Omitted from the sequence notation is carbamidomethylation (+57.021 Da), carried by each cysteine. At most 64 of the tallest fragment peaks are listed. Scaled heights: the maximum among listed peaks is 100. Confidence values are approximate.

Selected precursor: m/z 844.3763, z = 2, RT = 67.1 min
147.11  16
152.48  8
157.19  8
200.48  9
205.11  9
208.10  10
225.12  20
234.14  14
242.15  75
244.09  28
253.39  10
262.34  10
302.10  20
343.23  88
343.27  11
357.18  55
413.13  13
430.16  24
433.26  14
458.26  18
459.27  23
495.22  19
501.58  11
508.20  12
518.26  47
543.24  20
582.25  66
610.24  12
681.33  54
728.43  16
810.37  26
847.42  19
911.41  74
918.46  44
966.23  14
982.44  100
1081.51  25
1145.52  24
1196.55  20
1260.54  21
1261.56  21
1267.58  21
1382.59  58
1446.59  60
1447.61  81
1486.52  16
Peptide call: IQDADYATEVSNM[+15.9949]SK
Assignment confidence: 99%
Close rivals: none
PTMs: oxidation on M13
Formula: C69H110N18O29S
Theoretical neutral mass: 1686.7407 Da
Cleavages seen: 12 of 14
Protein match: Flagellin (fliC, P04949)
Residues: 456-470
Protein's organism: Escherichia coli
Order taken from the database: I1-Q2, N12-M13
Peak assignments: y1 (147.11), y2 (234.14), y4 (495.22), y5 (582.25), y6 (681.33), y7 (810.37), y8 (911.41), y9 (982.44), y10 (1145.52), y11 (1260.54), y13 (1446.59), b2 (242.15), b3 (357.18), b5 (543.24), y5-CH4SO (518.26), y9-CH4SO (918.46), y11-CH4SO (1196.55), y12-CH4SO (1267.58), b2-NH3 (225.12), internal-QD (244.09), internal-DAD (302.10), internal-QDAD (430.16)

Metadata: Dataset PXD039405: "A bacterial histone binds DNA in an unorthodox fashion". The sample: organism: Bdellovibrio bacteriovorus; material: cells; extract: whole cell extract; method: Q Exactive, HCD, 120 min gradient. Digestion enzyme: trypsin. Fragmented using HCD.